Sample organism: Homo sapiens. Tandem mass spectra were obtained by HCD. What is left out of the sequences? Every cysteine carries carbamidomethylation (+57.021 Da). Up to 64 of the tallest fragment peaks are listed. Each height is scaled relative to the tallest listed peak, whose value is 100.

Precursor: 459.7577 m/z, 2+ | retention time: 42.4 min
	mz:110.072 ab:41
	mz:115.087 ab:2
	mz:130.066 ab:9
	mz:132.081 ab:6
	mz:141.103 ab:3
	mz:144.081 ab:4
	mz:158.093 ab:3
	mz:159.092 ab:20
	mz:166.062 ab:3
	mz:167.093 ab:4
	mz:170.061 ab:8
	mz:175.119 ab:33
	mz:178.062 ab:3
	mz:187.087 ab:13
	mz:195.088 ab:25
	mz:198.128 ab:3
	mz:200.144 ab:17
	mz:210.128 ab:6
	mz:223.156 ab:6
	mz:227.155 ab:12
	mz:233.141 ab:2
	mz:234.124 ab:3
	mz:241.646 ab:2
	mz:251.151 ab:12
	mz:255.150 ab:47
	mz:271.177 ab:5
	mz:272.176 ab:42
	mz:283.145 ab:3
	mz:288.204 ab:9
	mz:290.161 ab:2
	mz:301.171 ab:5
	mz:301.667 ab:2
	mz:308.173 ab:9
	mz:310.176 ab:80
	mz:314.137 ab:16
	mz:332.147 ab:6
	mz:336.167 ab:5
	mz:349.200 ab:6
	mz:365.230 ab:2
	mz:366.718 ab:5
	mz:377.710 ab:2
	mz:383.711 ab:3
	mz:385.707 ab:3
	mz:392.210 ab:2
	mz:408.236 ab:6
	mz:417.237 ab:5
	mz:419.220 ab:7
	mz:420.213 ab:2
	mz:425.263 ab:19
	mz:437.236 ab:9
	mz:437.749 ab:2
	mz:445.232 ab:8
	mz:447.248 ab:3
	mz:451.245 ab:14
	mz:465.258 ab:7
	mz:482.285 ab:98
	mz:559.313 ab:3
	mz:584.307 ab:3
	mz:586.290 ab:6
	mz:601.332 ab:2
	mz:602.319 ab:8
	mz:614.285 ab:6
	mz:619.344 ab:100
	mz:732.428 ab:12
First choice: WIHGHIR (confidence 99%)
Modified residues: none | Chemical formula: C43H63N15O8 | Mass error: +2.7 ppm | Share of listed intensity explained: 73% | Cleavages seen: 6 of 6 | Protein match: Vitamin K-dependent protein C (PROC, P04070) | Location: 444-450 | Observed mass: 917.501 Da | Stretches of unproven order: none
What each peak is: 175.119 (y1 +R), 288.204 (y2 +I), 425.263 (y3 +H), 482.285 (y4 +G), 241.646 (y4++), 619.344 (y5 +H), 310.176 (y5++), 732.428 (y6 +I), 366.718 (y6++), 437.236 (b3 +WIH), 158.093 (y1-NH3), 271.177 (y2-NH3), 408.236 (y3-NH3), 465.258 (y4-NH3), 602.319 (y5-NH3), 419.220 (b3-H2O), 272.176 (a2), 451.245 (precursor-NH3++), 167.093 (int. HG-CO), 195.088 (int. HG), 223.156 (int. IH-CO), 251.151 (int. IH), 308.173 (int. IHG), 332.147 (int. HGH), 445.232 (int. IHGH), 110.072 (Imm-H), 159.092 (Imm-W)